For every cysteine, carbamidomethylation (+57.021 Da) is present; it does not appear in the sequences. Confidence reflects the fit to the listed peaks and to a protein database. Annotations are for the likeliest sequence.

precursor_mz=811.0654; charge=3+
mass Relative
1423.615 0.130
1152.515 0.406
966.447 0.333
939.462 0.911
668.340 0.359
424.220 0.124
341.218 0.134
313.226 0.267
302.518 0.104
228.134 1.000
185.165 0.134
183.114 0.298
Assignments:
ion	m/z
y4	424.220
y6	668.340
y9	939.462
b3	228.134
b4	341.218
a4	313.226
Likeliest peptide: AGVIWANTFNRFDPSSPFGGYK
Assignment confidence: 0.60
Observed mass: 2430.174 Da

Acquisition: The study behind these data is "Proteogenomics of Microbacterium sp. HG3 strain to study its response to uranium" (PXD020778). The sample originates from Microbacterium sp. Conditions of this sample: strain: HG3. Digestion enzyme: trypsin. Spectra from Q Exactive HF.